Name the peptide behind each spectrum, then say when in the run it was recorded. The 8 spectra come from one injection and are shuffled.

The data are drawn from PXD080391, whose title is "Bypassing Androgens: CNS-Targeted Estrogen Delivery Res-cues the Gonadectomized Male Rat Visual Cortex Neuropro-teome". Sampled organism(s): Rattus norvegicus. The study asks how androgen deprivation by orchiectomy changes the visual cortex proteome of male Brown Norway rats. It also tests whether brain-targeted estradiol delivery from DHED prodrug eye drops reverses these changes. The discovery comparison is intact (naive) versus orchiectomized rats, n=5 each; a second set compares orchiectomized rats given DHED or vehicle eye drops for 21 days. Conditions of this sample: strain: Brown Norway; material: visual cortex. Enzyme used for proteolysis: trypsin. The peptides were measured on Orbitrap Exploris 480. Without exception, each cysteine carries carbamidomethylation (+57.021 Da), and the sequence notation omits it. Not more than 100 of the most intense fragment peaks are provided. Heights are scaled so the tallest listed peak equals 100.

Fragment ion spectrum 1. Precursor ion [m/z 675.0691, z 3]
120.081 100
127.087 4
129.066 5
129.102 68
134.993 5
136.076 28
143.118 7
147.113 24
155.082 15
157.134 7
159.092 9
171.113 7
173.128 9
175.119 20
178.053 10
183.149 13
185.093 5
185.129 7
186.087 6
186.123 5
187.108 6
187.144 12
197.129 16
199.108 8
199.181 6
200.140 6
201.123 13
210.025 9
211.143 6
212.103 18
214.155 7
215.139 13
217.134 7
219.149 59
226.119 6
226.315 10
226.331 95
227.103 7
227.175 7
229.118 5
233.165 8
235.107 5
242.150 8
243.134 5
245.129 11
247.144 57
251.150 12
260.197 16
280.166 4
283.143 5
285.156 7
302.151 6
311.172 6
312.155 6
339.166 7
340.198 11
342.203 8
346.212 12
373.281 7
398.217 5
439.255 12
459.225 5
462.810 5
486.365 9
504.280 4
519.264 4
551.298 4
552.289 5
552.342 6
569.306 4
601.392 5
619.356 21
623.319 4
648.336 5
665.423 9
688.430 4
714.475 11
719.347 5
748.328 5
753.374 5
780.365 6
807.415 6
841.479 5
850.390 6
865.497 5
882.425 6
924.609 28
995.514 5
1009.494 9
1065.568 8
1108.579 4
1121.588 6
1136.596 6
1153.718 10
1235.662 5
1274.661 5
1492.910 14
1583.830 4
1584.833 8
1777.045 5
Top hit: VFVANPNKTQPILDILLK (prob. 0.99)
Annotated peaks: 120.081 is imm(F), 129.102 is y1-H2O+, 147.113 is y1+, 187.144 is y3++, 219.149 is a2+, 247.144 is b2+, 260.197 is y2+, 285.156 is int VAN, 340.198 is int PNK, 342.203 is int ILD, 346.212 is b3+, 373.281 is y3+, 439.255 is int PILD, 462.810 is y8++, 486.365 is y4+, 552.342 is int PILDI, 569.306 is int PNKTQ, 601.392 is y5+, 665.423 is int PILDIL, 714.475 is y6+, 924.609 is y8+, 1153.718 is y10+, 1492.910 is y13+, 1777.045 is y16+
Eluted at 82.0 min

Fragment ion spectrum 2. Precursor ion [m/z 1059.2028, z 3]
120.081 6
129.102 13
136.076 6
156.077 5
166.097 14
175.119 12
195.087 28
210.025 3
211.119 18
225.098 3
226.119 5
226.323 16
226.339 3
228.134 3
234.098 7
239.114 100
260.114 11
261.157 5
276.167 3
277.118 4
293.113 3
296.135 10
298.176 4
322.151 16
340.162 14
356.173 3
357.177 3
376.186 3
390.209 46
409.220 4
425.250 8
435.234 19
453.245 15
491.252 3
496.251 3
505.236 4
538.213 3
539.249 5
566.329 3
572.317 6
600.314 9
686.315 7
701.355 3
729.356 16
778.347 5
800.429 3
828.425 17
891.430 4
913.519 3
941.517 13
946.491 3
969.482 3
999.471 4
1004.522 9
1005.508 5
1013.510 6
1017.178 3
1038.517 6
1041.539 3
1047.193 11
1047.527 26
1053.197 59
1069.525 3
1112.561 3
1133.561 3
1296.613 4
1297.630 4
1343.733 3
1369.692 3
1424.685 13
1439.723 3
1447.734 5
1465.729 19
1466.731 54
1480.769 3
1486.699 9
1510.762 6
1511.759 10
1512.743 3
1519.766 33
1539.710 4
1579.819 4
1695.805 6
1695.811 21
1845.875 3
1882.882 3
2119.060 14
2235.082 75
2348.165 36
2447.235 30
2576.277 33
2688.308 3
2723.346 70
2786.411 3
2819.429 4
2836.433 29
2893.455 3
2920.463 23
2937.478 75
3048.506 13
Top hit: HTTIFEVLPQKADRDQYELLCLDNTR (prob. 0.99)
Annotated peaks: 120.081 is imm(F), 136.076 is imm(Y), 175.119 is y1+, 211.119 is a2+, 226.119 is int PQ, 239.114 is b2+, 276.167 is y2+, 277.118 is int FE, 322.151 is b3-H2O+, 340.162 is b3+, 356.173 is b6-H2O++, 376.186 is int FEV, 390.209 is y3+, 425.250 is a4+, 435.234 is b4-H2O+, 453.245 is b4+, 491.252 is int TIFE, 505.236 is y4+, 572.317 is a5+, 600.314 is b5+, 729.356 is b6+, 778.347 is y6+, 800.429 is a7+, 828.425 is b7+, 891.430 is y7+, 913.519 is a8+, 941.517 is b8+, 1004.522 is y8+, 1013.510 is b17-NH3++, 1053.197 is precursor-H2O+++, 1069.525 is y17++, 1133.561 is y9+, 1296.613 is y10+, 1424.685 is y11+, 1480.769 is b13+, 1510.762 is y25-H2O++, 1519.766 is y25++, 1539.710 is y12+, 1695.811 is y13+, 2235.082 is y18+, 2348.165 is y19+, 2447.235 is y20+, 2576.277 is y21+, 2723.346 is y22+, 2836.433 is y23+, 2920.463 is y24-NH3+, 2937.478 is y24+
Likely interfering peptide: YESSALPAGQLTSLSDYASR [z=2] - 293.113 is b2+, 496.251 is y4+, 538.213 is b5+, 999.471 is y9+, 1112.561 is y10+, 1297.630 is y12+, 1465.729 is y14+
Eluted at 73.6 min

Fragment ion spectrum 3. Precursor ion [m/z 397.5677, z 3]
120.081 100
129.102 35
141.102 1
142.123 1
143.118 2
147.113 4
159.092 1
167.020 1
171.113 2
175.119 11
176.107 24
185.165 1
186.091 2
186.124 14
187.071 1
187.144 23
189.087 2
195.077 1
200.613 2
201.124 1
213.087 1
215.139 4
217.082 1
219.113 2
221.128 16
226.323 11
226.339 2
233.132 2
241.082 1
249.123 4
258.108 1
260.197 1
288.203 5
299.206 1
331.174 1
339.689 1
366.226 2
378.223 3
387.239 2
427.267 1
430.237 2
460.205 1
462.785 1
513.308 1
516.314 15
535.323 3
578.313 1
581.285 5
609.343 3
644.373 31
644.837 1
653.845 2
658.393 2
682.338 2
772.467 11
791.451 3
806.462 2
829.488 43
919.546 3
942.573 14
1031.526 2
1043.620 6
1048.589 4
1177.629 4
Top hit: FTLGKQEVIR (prob. 0.99)
Annotated peaks: 120.081 is imm(F), 143.118 is int LG-CO, 171.113 is int LG, 175.119 is y1+, 186.124 is int GK, 187.144 is int TL-CO, 215.139 is int TL, 221.128 is a2+, 249.123 is b2+, 258.108 is int QE, 288.203 is y2+, 299.206 is int LGK, 378.223 is y6-NH3++, 427.267 is int LGKQ, 462.785 is y8-H2O++, 513.308 is y9-H2O++, 516.314 is y4+, 644.373 is y5+, 772.467 is y6+, 829.488 is y7+, 942.573 is y8+, 1043.620 is y9+
Eluted at 42.1 min

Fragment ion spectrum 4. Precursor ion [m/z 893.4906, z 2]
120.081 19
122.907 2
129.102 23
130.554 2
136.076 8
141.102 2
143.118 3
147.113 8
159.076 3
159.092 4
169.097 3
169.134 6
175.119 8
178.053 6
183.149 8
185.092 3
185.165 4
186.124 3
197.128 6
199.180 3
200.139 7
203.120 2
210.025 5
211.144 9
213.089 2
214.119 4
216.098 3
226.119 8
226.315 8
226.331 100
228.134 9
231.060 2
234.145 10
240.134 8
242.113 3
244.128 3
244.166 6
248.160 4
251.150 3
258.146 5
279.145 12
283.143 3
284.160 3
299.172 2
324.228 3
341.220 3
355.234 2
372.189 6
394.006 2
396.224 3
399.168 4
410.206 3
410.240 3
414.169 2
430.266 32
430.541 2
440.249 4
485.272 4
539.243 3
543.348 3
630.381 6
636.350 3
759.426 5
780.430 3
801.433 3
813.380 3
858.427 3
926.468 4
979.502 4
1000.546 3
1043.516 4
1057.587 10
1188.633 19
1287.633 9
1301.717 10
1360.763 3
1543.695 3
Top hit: ASVNLLMANLESLPVSK (prob. 0.99)
Annotated peaks: 129.102 is y1-H2O+, 147.113 is y1+, 159.076 is b2+, 234.145 is y2+, 240.134 is b3-H2O+, 258.146 is b3+, 284.160 is int PVS, 299.172 is int ANL, 341.220 is int NLL, 372.189 is b4+, 430.266 is y4+, 485.272 is b5+, 543.348 is y5+, 630.381 is y6+, 759.426 is y7+, 1057.587 is y10+, 1188.633 is y11+, 1301.717 is y12+
Eluted at 89.5 min

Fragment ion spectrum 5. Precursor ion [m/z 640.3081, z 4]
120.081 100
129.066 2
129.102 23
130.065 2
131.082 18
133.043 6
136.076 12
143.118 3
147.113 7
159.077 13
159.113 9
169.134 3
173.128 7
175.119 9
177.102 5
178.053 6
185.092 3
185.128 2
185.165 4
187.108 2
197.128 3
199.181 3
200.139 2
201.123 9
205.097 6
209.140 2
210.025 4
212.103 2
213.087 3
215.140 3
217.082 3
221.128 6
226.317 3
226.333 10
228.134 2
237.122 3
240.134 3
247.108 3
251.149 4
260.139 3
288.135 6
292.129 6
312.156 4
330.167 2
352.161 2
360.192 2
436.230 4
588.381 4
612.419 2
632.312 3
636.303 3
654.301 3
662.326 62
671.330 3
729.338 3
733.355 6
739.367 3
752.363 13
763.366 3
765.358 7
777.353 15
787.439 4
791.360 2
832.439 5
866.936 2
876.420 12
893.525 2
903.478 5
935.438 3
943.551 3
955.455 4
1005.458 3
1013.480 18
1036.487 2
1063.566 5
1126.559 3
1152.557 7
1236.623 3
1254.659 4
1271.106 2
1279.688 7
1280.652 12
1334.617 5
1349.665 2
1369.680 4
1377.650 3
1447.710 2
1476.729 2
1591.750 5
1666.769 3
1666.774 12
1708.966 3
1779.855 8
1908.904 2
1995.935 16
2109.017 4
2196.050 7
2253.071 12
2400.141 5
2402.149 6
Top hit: GTFGSLSELHCDKLHVDPENFR (prob. 0.99)
Annotated peaks: 120.081 is imm(F), 131.082 is a2+, 133.043 is imm(C(cam)), 159.077 is b2+, 173.128 is int SL-CO, 175.119 is y1+, 177.102 is int FG-CO, 185.092 is int DP-CO, 201.123 is int SL, 205.097 is int FG, 213.087 is int DP, 217.082 is int SE, 251.149 is int LH, 288.135 is b3-H2O+, 292.129 is int FGS, 312.156 is int VDP, 330.167 is int LSE, 352.161 is int HVD, 436.230 is y3+, 662.326 is y5+, 765.358 is y12++, 777.353 is y6+, 876.420 is y7+, 1013.480 is y8+, 1126.559 is y9+, 1254.659 is y10+, 1369.680 is y11+, 1666.774 is y13+, 1779.855 is y14+, 1908.904 is y15+, 1995.935 is y16+, 2109.017 is y17+, 2196.050 is y18+, 2253.071 is y19+, 2400.141 is y20+
Eluted at 64.0 min

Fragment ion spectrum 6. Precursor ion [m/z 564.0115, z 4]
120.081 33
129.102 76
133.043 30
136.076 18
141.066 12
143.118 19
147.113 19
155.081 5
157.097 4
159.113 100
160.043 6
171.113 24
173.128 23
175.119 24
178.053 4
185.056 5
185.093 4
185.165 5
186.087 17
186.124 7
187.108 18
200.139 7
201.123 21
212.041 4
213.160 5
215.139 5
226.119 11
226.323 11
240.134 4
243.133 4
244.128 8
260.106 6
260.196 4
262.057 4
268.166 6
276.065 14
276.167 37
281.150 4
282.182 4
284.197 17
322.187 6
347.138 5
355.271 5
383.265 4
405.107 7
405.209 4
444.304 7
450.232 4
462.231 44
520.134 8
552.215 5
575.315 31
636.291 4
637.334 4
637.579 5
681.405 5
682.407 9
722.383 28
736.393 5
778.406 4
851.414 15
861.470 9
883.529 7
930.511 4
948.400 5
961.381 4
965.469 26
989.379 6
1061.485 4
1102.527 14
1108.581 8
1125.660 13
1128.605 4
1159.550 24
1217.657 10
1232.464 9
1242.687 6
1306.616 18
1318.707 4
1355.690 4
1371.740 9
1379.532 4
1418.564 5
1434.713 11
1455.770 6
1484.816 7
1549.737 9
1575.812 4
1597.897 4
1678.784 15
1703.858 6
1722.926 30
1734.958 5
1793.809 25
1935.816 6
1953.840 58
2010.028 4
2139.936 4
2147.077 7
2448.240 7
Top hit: ISVCDEDKFGHNEFIGETR (prob. 0.99)
Annotated peaks: 120.081 is imm(F), 133.043 is imm(C(cam)), 173.128 is a2+, 175.119 is y1+, 201.123 is b2+, 276.167 is y2+, 282.182 is b3-H2O+, 347.138 is int SVC, 405.107 is int CDE, 405.209 is y3+, 462.231 is y4+, 520.134 is int CDED, 575.315 is y5+, 722.383 is y6+, 965.469 is y8+, 1102.527 is y9+, 1159.550 is y10+, 1306.616 is y11+, 1434.713 is y12+, 1549.737 is y13+, 1678.784 is y14+, 1793.809 is y15+, 1935.816 is y16-H2O+, 1953.840 is y16+, 2139.936 is y18+
Eluted at 53.9 min

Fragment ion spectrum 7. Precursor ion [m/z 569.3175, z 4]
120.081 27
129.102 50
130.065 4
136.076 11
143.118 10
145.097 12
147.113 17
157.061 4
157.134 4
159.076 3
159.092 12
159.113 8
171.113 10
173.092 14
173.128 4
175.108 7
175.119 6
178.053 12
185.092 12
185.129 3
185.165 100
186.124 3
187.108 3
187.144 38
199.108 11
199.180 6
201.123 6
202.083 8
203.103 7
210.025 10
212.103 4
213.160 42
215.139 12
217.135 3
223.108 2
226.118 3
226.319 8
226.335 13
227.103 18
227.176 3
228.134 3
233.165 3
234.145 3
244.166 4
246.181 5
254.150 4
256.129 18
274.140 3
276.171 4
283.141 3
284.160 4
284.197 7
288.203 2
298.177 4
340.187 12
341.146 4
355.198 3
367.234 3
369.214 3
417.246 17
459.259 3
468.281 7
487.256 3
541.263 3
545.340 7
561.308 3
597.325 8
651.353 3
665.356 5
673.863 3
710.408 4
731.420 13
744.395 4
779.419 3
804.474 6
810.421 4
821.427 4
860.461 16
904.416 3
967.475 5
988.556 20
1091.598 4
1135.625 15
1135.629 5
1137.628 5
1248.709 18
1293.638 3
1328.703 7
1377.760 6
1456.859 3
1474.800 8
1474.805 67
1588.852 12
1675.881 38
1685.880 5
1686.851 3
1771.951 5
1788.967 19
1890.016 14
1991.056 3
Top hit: IVATTLSNPELFKEWKGNVK (prob. 0.99)
Annotated peaks: 120.081 is imm(F), 129.102 is y1-H2O+, 143.118 is int VA-CO, 145.097 is int AT-CO, 147.113 is y1+, 159.092 is imm(W), 171.113 is int VA, 173.092 is int AT, 173.128 is int LS-CO, 175.108 is int TT-CO, 185.092 is int TT-H2O, 185.165 is a2+, 186.124 is int KG, 187.144 is int TL-CO, 199.108 is int PE-CO, 201.123 is int LS, 202.083 is int SN, 203.103 is int TT, 212.103 is int NP, 213.160 is b2+, 215.139 is int TL, 227.103 is int PE, 246.181 is y2+, 256.129 is int ATT-H2O, 274.140 is int ATT, 276.171 is int FK, 284.197 is b3+, 340.187 is int PEL, 341.146 is int NPE, 367.234 is b4-H2O+, 417.246 is y4+, 468.281 is b5-H2O+, 487.256 is int PELF, 545.340 is y5+, 731.420 is y6+, 744.395 is int PELFKE, 860.461 is y7+, 988.556 is y8+, 1135.625 is y9+, 1137.628 is precursor++, 1248.709 is y10+, 1377.760 is y11+, 1474.805 is y12+, 1588.852 is y13+, 1675.881 is y14+, 1771.951 is y15-NH3+, 1788.967 is y15+, 1890.016 is y16+, 1991.056 is y17+
Eluted at 64.3 min

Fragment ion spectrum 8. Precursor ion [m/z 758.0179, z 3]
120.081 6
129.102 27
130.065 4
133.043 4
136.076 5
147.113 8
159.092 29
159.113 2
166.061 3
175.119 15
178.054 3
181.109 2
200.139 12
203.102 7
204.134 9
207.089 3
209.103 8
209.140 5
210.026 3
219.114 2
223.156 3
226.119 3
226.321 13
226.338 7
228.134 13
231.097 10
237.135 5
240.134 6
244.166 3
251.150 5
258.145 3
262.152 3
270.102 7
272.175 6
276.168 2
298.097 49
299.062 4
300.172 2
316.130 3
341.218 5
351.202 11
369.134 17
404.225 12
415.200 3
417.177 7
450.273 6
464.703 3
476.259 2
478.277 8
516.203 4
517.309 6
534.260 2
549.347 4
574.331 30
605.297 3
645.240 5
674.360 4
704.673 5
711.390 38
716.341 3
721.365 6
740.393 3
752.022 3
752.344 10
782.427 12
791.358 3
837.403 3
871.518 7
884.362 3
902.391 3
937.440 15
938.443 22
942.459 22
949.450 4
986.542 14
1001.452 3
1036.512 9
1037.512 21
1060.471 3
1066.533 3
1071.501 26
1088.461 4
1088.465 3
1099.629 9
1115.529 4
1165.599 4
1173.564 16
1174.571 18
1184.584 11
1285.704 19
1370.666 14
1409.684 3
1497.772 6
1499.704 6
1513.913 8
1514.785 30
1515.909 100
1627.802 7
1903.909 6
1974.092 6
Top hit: CHAFEKEWIECAHGIGATR (prob. 0.99)
Annotated peaks: 120.081 is imm(F), 133.043 is a1+, 159.092 is imm(W), 175.119 is y1+, 228.134 is int GIG, 270.102 is a2+, 276.168 is y2+, 298.097 is b2+, 369.134 is b3+, 404.225 is y4+, 516.203 is b4+, 517.309 is y5+, 534.260 is int FEKE, 574.331 is y6+, 645.240 is b5+, 704.673 is y18+++, 711.390 is y7+, 752.022 is precursor-H2O+++, 752.344 is precursor-NH3+++, 782.427 is y8+, 902.391 is b7+, 942.459 is y9+, 1060.471 is a8+, 1071.501 is y10+, 1088.461 is b8+, 1184.584 is y11+, 1370.666 is y12+, 1499.704 is y13+, 1627.802 is y14+, 1903.909 is y16+
Likely interfering peptide: TEWLDGKHVVFGK [z=2] - 147.113 is y1+, 204.134 is y2+, 231.097 is b2+, 351.202 is y3+, 417.177 is b3+, 450.273 is y4+, 871.518 is y8+, 986.542 is y9+, 1066.533 is b9+, 1099.629 is y10+, 1165.599 is b10+, 1285.704 is y11+
Eluted at 51.1 min